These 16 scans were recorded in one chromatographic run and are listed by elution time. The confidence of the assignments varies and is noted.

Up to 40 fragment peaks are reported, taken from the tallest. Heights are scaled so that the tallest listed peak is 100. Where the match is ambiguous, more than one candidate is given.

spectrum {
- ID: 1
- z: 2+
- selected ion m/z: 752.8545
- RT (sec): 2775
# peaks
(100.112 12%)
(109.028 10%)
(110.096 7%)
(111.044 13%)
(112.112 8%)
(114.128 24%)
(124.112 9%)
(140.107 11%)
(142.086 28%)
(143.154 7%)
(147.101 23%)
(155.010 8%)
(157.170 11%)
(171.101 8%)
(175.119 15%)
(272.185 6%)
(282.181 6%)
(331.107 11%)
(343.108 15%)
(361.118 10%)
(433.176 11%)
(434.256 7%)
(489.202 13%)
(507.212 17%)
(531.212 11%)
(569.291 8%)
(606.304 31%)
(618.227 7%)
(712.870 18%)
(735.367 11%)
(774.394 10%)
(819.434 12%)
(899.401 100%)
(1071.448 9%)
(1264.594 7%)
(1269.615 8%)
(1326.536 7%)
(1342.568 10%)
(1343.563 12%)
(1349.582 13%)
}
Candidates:
#1 [TMTpro]-EGDPAIY[Phospho]AER [0.99]
Assigned peaks:
* 175.12 = y1
* 282.18 = internal-PAI
* 434.26 = b1
* 606.30 = b3
* 618.23 = y4
* 774.39 = b5
* 899.40 = y7
* 1071.45 = y9

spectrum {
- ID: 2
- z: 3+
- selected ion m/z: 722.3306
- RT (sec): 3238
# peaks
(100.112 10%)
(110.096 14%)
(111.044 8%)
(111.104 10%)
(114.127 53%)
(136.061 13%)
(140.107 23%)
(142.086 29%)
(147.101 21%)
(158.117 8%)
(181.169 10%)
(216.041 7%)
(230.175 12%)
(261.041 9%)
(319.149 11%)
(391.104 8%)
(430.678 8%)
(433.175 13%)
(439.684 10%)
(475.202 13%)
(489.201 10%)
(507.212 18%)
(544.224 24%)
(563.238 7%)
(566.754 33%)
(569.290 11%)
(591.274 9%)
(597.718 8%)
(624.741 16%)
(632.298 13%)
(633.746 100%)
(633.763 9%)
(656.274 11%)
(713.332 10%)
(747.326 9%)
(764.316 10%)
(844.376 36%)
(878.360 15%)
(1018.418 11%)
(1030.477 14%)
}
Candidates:
#1 [TMTpro]-TDY[Phospho]NASVSVPDSSGPER [0.90]
Assigned peaks:
* 216.04 = Imm-Y(ph)
* 632.30 = y6
* 747.33 = y7
* 764.32 = b3
* 844.38 = y8
* 878.36 = b4
* 1018.42 = b6-H2O
* 1030.48 = y10

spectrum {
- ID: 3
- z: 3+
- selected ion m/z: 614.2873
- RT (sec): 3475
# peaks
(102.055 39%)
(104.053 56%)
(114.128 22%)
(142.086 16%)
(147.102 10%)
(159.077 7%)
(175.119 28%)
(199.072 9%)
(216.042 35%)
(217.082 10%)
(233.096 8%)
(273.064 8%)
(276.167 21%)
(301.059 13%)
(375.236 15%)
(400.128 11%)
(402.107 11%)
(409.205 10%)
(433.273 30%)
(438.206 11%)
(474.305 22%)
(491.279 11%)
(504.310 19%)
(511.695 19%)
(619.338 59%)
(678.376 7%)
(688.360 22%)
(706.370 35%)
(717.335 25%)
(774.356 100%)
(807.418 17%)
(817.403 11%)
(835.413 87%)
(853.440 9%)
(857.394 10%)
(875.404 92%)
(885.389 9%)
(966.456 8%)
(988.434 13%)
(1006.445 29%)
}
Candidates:
#1 [TMTpro]-QADSEMTGY[Phospho]VVTR [0.99]
Assigned peaks:
* 102.06 = Imm-E
* 104.05 = Imm-M
* 159.08 = internal-TG
* 175.12 = y1
* 199.07 = internal-SE-H2O
* 216.04 = Imm-Y(ph)
* 217.08 = internal-SE
* 233.10 = internal-MT
* 273.06 = internal-GY[Phospho]-CO
* 276.17 = y2
* 301.06 = internal-GY[Phospho]
* 375.24 = y3
* 400.13 = internal-GY[Phospho]V
* 402.11 = internal-TGY[Phospho]
* 433.27 = b1
* 438.21 = y7++
* 474.31 = y4
* 504.31 = b2
* 619.34 = b3
* 678.38 = a4
* 688.36 = b4-H2O
* 706.37 = b4
* 717.34 = y5
* 774.36 = y6
* 807.42 = a5
* 817.40 = b5-H2O
* 835.41 = b5
* 857.39 = y7-H2O
* 875.40 = y7
* 966.46 = b6
* 988.43 = y8-H2O
* 1006.45 = y8

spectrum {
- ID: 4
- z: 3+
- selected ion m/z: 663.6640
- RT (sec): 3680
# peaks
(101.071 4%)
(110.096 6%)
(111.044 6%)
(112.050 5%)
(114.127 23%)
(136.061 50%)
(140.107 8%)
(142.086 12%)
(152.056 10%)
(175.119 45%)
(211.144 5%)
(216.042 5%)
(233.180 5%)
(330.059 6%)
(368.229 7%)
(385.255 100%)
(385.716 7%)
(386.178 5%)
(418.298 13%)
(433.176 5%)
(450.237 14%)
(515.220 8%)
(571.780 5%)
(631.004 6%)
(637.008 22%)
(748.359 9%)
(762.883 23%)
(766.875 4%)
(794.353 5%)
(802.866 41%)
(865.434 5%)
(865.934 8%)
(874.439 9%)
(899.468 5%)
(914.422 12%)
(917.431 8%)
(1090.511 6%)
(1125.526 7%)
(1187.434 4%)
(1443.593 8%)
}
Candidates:
#1 [TMTpro]-ISY[Phospho]VQDENRDPIR [0.98]
Assigned peaks:
* 101.07 = Imm-Q
* 175.12 = y1
* 211.14 = internal-PI
* 216.04 = Imm-Y(ph)
* 368.23 = y3-NH3
* 385.26 = y3
* 385.72 = y6++
* 386.18 = internal-NRD
* 418.30 = b1
* 450.24 = y7++
* 515.22 = internal-DENR
* 571.78 = y9++
* 631.00 = precursor-H3PO4+++
* 748.36 = b3
* 794.35 = b10-NH3++
* 802.87 = b10++
* 899.47 = y7
* 1090.51 = b6
* 1125.53 = y9-NH3

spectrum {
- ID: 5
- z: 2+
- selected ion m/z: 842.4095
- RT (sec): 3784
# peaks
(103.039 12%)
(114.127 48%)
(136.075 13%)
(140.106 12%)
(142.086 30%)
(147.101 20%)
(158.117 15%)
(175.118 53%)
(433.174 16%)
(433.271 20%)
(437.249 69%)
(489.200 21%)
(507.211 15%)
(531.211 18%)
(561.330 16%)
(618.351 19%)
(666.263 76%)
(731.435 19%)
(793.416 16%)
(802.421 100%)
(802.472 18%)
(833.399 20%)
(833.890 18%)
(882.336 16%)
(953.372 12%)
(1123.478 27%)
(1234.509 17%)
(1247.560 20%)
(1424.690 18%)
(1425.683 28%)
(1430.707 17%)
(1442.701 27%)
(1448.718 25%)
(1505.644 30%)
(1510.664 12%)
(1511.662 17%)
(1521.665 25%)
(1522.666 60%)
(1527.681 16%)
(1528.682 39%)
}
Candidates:
#1 [TMTpro]-QQGLASY[Phospho]DYVR [0.99]
Assigned peaks:
* 136.08 = Imm-Y
* 175.12 = y1
* 433.27 = b1
* 437.25 = y3
* 561.33 = b2
* 618.35 = b3
* 731.44 = b4
* 793.42 = precursor-H3PO4++
* 802.47 = b5
* 833.40 = precursor-H2O++
* 833.89 = precursor-NH3++
* 882.34 = y6
* 953.37 = y7
* 1123.48 = y9
* 1234.51 = y10-NH3
* 1247.56 = b8

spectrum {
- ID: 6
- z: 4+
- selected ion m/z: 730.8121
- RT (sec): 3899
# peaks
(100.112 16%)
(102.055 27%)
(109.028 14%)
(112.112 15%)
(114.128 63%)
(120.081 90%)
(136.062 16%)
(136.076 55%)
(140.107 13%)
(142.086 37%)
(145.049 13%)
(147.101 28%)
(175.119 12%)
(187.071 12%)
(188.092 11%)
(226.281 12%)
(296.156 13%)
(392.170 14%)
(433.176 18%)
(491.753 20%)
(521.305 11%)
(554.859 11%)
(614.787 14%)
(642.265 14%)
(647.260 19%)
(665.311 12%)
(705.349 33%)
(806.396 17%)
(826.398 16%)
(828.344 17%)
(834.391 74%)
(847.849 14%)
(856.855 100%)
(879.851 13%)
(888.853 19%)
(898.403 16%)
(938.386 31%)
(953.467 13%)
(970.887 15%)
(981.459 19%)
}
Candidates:
#1 [TMTpro]-DGGGGGEFYGY[Phospho]M[Oxidation]TMDRPLSHC[Carbamidomethyl]GR [0.75]
#2 [TMTpro]-DGGGGGEFY[Phospho]GYM[Oxidation]TMDRPLSHC[Carbamidomethyl]GR [0.15]
#3 none of these [0.10]
The peaks do not settle the modification site.
Assigned peaks (top candidate):
* 102.06 = Imm-E
* 120.08 = Imm-F
* 136.08 = Imm-Y
* 175.12 = y1
* 187.07 = internal-GE
* 392.17 = y3
* 491.75 = y8++
* 614.79 = y10++
* 647.26 = y15+++
* 665.31 = y11++
* 705.35 = b6
* 806.40 = a7
* 826.40 = y7
* 834.39 = b7
* 856.86 = y14-CH4SO++
* 879.85 = y14-H2O++
* 888.85 = y14++
* 953.47 = a8
* 981.46 = b8

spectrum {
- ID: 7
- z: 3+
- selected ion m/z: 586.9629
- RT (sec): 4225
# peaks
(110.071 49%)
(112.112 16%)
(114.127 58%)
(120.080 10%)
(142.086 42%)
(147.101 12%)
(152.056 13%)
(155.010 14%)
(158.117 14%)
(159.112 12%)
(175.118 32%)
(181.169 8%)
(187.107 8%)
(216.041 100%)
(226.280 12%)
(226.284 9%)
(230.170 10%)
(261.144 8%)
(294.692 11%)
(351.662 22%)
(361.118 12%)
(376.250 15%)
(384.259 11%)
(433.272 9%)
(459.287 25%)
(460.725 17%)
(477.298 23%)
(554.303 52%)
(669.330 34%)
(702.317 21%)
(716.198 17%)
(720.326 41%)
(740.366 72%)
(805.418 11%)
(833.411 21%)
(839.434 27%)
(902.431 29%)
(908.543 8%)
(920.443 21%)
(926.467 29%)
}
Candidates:
#1 [TMTpro]-ATY[Phospho]LSVADEHLR [0.99]
Assigned peaks:
* 110.07 = Imm-H
* 159.11 = internal-SV-CO
* 175.12 = y1
* 187.11 = internal-SV
* 216.04 = Imm-Y(ph)
* 376.25 = b1
* 459.29 = b2-H2O
* 477.30 = b2
* 554.30 = y4
* 669.33 = y5
* 702.32 = b3-H2O
* 720.33 = b3
* 740.37 = y6
* 805.42 = a4
* 833.41 = b4
* 839.43 = y7
* 902.43 = b5-H2O
* 920.44 = b5
* 926.47 = y8

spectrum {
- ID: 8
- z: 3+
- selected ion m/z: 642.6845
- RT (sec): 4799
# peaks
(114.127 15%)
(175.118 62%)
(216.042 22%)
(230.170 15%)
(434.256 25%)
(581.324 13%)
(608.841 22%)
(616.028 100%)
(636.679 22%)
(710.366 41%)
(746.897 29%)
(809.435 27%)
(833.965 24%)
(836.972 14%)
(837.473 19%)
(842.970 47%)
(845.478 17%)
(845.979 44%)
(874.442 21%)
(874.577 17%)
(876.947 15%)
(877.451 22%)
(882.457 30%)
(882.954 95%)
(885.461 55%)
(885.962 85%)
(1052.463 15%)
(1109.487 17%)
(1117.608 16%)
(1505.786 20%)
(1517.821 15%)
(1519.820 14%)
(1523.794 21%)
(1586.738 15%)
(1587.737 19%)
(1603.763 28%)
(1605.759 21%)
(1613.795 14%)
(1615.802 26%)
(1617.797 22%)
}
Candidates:
#1 [TMTpro]-EFEVY[Phospho]GPIK[TMTpro]R [0.99]
Assigned peaks:
* 175.12 = y1
* 216.04 = Imm-Y(ph)
* 434.26 = b1
* 581.32 = b2
* 608.84 = y7++
* 636.68 = precursor-H2O+++
* 710.37 = b3
* 746.90 = y9++
* 809.44 = b4
* 874.58 = y5
* 1052.46 = b5
* 1109.49 = b6
* 1117.61 = y6

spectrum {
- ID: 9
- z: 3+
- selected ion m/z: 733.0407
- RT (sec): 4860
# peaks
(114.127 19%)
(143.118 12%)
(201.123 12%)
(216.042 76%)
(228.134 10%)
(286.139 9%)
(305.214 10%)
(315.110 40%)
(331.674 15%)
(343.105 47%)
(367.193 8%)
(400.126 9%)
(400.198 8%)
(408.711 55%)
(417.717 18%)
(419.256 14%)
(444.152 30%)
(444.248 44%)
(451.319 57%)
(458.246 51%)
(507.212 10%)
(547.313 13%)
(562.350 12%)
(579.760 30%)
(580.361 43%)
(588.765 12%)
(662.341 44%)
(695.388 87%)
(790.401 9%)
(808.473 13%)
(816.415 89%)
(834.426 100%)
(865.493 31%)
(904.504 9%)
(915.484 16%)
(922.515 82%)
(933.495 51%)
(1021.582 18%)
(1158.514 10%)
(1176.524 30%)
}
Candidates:
#1 [TMTpro]-NQDATVY[Phospho]VGGLDEK[TMTpro] [0.99]
Assigned peaks:
* 201.12 = internal-TV
* 216.04 = Imm-Y(ph)
* 228.13 = internal-GGL
* 286.14 = internal-GLD
* 305.21 = intact tag
* 315.11 = internal-VY[Phospho]-CO
* 343.11 = internal-VY[Phospho]
* 400.13 = internal-Y[Phospho]VG
* 419.26 = b1
* 444.15 = internal-TVY[Phospho]
* 451.32 = y1
* 547.31 = b2
* 562.35 = y2-H2O
* 580.36 = y2
* 662.34 = b3
* 695.39 = y3
* 808.47 = y4
* 816.42 = b5-H2O
* 834.43 = b5
* 865.49 = y5
* 904.50 = y6-H2O
* 915.48 = b6-H2O
* 922.52 = y6
* 933.50 = b6
* 1021.58 = y7
* 1158.51 = b7-H2O
* 1176.52 = b7

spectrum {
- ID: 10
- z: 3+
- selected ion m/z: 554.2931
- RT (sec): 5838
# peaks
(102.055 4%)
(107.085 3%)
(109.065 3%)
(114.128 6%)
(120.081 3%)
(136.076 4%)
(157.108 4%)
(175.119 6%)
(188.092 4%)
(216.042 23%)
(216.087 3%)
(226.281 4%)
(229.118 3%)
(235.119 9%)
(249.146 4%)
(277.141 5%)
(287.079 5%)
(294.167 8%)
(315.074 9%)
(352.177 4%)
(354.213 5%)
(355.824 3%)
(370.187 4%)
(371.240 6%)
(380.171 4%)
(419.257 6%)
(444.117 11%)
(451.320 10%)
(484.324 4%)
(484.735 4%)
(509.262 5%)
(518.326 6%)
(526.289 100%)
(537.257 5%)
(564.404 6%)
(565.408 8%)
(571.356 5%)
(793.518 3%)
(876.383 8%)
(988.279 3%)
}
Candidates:
#1 [TMTpro]-NVY[Phospho]DLTSIPVR [0.99]
Assigned peaks:
* 136.08 = Imm-Y
* 157.11 = y1-H2O
* 175.12 = y1
* 216.04 = Imm-Y(ph)
* 354.21 = y3-NH3
* 371.24 = y3
* 419.26 = b1
* 484.32 = y4
* 518.33 = b2
* 571.36 = y5
* 876.38 = b4

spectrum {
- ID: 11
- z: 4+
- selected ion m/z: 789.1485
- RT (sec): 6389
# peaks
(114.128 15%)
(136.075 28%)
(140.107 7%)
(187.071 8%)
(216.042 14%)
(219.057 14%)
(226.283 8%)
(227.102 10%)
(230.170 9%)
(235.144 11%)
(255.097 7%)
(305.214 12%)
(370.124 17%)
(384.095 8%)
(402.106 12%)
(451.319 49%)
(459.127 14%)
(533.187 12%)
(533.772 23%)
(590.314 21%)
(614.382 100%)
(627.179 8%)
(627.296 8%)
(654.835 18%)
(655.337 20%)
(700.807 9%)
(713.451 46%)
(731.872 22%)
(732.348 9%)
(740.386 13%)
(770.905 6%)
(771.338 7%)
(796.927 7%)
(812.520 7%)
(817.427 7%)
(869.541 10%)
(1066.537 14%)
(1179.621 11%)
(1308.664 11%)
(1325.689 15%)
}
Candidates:
#1 [TMTpro]-VPDC[Carbamidomethyl]AET[Phospho]FMTLLLVITDRY[Phospho]K[TMTpro] [0.35]
#2 [TMTpro]-VPDC[Carbamidomethyl]AETFMT[Phospho]LLLVITDRY[Phospho]K[TMTpro] [0.20]
#3 none of these [0.45]
The peaks do not settle the modification site.
Assigned peaks (top candidate):
* 136.08 = Imm-Y
* 533.77 = y5++
* 590.31 = y6++
* 1066.54 = y5
* 1179.62 = y6

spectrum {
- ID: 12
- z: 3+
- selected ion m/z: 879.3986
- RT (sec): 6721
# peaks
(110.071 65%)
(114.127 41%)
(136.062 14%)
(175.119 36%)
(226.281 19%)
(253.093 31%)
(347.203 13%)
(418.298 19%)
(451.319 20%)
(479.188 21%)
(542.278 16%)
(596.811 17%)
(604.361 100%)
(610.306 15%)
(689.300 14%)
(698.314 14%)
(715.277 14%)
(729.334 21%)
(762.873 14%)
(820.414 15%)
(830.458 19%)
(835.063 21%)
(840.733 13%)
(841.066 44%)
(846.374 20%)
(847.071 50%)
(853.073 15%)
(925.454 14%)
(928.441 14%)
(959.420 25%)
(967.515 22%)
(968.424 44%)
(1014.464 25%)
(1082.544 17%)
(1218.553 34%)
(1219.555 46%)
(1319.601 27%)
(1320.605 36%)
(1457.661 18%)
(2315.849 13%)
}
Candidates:
#1 [TMTpro]-IADPEHDHTGFLT[Phospho]EY[Phospho]VATR [0.99]
Assigned peaks:
* 110.07 = Imm-H
* 175.12 = y1
* 253.09 = internal-HD
* 347.20 = y3
* 418.30 = b1
* 479.19 = internal-DPEH
* 604.36 = b3
* 610.31 = b8++
* 689.30 = y5
* 762.87 = b11++
* 830.46 = b5
* 925.45 = b14-H3PO4++
* 967.52 = b6
* 1014.46 = y8-H3PO4
* 1082.54 = b7
* 1218.55 = y10-H3PO4
* 1219.56 = y10-H3PO4 isotope
* 1319.60 = y11-H3PO4
* 1320.61 = y11-H3PO4 isotope

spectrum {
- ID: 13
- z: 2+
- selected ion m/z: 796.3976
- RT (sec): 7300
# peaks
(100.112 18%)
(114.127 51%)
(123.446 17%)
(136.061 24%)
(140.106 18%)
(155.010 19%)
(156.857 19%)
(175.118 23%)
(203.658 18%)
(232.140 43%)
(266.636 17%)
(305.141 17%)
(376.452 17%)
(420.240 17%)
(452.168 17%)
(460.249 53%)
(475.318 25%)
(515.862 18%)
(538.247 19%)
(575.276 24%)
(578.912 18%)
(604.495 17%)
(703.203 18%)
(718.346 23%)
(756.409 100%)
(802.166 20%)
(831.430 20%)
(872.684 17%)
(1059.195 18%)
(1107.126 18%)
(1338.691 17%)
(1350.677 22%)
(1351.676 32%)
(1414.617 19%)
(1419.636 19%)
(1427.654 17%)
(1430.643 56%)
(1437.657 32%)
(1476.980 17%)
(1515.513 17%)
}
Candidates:
#1 [TMTpro]-GIY[Phospho]LWDVEGR [0.99]
Assigned peaks:
* 175.12 = y1
* 232.14 = y2
* 460.25 = y4
* 475.32 = b2
* 575.28 = y5
* 718.35 = b3
* 831.43 = b4

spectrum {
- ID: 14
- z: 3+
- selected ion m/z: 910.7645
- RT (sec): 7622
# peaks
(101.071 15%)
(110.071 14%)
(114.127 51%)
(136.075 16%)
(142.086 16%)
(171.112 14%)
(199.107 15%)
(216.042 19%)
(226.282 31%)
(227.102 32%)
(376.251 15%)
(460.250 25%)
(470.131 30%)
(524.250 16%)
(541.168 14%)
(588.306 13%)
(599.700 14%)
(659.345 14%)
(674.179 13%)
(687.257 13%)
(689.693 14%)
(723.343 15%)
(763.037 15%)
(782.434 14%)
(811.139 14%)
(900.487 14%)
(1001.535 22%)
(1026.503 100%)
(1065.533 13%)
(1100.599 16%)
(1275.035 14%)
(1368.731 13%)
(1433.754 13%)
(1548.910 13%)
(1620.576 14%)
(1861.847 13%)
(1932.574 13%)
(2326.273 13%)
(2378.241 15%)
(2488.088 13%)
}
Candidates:
#1 [TMTpro]-ASYGVEDPEY[Phospho]AVTQLAQTTM[Oxidation]R [0.90]
Assigned peaks:
* 101.07 = Imm-Q
* 136.08 = Imm-Y
* 216.04 = Imm-Y(ph)
* 376.25 = b1
* 460.25 = y4-CH4SO
* 470.13 = internal-PEY[Phospho]
* 524.25 = y4
* 541.17 = internal-PEY[Phospho]A
* 588.31 = y5-CH4SO
* 659.35 = y6-CH4SO
* 723.34 = y6
* 782.43 = b5
* 900.49 = y8-CH4SO
* 1001.54 = y9-CH4SO
* 1026.50 = b7
* 1065.53 = y9
* 1100.60 = y10-CH4SO

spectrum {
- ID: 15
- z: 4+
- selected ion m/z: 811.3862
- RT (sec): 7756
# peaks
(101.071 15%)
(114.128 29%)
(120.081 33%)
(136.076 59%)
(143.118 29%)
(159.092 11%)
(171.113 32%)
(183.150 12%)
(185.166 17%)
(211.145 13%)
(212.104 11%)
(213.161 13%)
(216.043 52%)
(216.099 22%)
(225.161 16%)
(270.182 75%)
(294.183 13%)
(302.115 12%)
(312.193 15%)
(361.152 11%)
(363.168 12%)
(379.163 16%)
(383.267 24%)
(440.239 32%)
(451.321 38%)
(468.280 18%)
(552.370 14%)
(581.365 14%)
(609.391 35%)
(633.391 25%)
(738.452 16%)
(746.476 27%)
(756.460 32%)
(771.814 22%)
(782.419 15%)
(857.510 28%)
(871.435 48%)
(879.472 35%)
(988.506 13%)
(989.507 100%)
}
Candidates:
#1 [TMTpro]-YIM[Oxidation]SNSGDY[Phospho]EILYWDIPNGC[Carbamidomethyl]K[TMTpro] [0.50]
#2 [TMTpro]-YIM[Oxidation]SNSGDYEILY[Phospho]WDIPNGC[Carbamidomethyl]K[TMTpro] [0.30]
#3 [TMTpro]-YIM[Oxidation]S[Phospho]NSGDYEILYWDIPNGC[Carbamidomethyl]K[TMTpro] [0.05]
#4 none of these [0.15]
The peaks do not settle the modification site.
Assigned peaks (top candidate):
* 136.08 = Imm-Y
* 159.09 = Imm-W
* 216.04 = Imm-Y(ph)
* 440.24 = y5++
* 451.32 = y1
* 468.28 = b1
* 581.37 = b2
* 782.42 = y4
* 879.47 = y5

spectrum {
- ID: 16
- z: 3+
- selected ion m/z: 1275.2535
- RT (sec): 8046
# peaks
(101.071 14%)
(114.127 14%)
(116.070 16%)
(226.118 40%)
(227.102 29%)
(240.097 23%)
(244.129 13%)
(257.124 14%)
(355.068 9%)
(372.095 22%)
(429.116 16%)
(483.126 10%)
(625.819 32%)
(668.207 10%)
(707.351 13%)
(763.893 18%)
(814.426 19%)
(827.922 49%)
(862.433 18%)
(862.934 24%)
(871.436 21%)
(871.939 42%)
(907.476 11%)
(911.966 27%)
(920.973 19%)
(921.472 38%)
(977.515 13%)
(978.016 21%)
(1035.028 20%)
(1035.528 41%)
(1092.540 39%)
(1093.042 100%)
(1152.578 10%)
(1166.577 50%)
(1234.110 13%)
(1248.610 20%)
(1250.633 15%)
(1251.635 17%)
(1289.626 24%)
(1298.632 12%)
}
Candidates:
#1 [TMTpro]-AEERPTFDYLQSVLDDFYTATEGQY[Phospho]QQQP [0.45]
#2 [TMTpro]-AEERPTFDYLQSVLDDFY[Phospho]TATEGQYQQQP [0.45]
The peaks do not settle the modification site.
Assigned peaks (top candidate):
* 101.07 = Imm-Q
* 116.07 = y1
* 226.12 = y2-H2O
* 227.10 = y2-NH3
* 244.13 = y2
* 257.12 = internal-QQ
* 372.10 = internal-QY[Phospho]
* 429.12 = internal-GQY[Phospho]
* 625.82 = b8++
* 707.35 = b9++
* 763.89 = b10++
* 827.92 = b11++
* 862.43 = b12-H2O++
* 862.93 = b12-H2O++ isotope
* 871.44 = b12++
* 871.94 = b12++ isotope
* 911.97 = b13-H2O++
* 920.97 = b13++
* 921.47 = b13++ isotope
* 977.52 = b14++
* 978.02 = b14++ isotope
* 1035.03 = b15++
* 1035.53 = b15++ isotope
* 1092.54 = b16++
* 1250.63 = b8
* 1251.64 = b8 isotope
* 1289.63 = b19-NH3++

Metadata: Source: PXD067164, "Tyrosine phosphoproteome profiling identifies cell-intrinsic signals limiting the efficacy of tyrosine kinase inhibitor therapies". The sample was taken from Homo sapiens. Tyrosine phosphoproteome profiling of tyrosine kinase-driven non-small cell lung cancer cell lines that are tolerant or sensitive to genotype-matched kinase inhibitors (MET, ALK, EGFR), comparing basal and inhibitor-treated phosphotyrosine signaling. Each run is one TMTpro multiplex combining several cell lines and treatment conditions for one driver kinase. Sample conditions: material: cultured cancer cells; medium: RPMI-1640 with 10% FBS; extract: phosphotyrosine peptide immunoprecipitation then Fe-NTA enrichment. Digestion protease: trypsin. Which instrument and fragmentation? Orbitrap Exploris 480 and HCD.